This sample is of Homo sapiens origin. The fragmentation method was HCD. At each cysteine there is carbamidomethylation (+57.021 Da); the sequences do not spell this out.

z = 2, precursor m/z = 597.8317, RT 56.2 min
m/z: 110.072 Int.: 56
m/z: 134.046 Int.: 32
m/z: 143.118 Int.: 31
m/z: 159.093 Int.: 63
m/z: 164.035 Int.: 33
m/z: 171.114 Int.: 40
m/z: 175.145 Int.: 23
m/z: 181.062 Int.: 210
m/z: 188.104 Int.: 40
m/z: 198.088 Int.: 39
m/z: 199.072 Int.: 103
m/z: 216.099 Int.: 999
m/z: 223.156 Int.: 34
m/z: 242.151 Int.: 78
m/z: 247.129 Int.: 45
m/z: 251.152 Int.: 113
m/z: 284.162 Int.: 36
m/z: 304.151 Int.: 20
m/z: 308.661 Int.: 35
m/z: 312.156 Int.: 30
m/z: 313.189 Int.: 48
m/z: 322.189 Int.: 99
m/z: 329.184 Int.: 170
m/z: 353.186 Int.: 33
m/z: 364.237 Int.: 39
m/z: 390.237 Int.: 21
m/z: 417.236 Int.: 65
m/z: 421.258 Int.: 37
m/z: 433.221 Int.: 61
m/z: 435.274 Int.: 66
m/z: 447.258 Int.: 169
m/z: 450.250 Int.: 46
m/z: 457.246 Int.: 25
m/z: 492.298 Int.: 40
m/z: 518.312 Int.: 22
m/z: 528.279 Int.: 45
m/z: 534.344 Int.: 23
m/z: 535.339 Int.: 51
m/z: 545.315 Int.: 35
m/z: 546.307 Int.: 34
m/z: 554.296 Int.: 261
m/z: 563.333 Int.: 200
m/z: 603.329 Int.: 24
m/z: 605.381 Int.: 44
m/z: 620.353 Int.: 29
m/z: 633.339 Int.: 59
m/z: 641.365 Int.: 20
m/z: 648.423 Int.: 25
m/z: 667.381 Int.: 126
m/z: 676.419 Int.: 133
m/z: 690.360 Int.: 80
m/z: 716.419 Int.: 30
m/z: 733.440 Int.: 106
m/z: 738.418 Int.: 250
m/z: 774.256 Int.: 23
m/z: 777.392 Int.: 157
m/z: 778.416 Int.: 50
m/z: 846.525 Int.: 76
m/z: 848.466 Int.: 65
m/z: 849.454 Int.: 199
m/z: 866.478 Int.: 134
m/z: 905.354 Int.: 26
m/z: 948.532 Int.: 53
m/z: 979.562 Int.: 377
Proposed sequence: SQLQALHIGLD
Estimated confidence: confident, 99%
PTMs: none
Elemental formula: C52H87N15O17
Theoretical neutral mass: 1193.6404 Da
Mass error: +7.0 ppm
Explained intensity: 66%
Protein match: Rho-associated protein kinase 2 (ROCK2, O75116)
Neutral mass: 1193.649 Da
Marked peaks: 134.046: y1, 247.129: y2, 304.151: y3, 417.236: y4, 554.296: y5, 667.381: y6, 738.418: y7, 866.478: y8, 979.562: y9, 216.099: b2, 329.184: b3, 457.246: b4, 528.279: b5, 641.365: b6, 948.532: b9, 848.466: y8-H2O, 849.454: y8-NH3, 198.088: b2-H2O, 199.072: b2-NH3, 312.156: b3-NH3, 188.104: a2, 143.118: internal-IG-CO, 171.114: internal-IG, 223.156: internal-LH-CO, 242.151: internal-QL, 251.152: internal-LH, 313.189: internal-LQA, 322.189: internal-ALH, 364.237: internal-LHI, 421.258: internal-LHIG, 435.274: internal-ALHI, 450.250: internal-QALH, 110.072: immonium H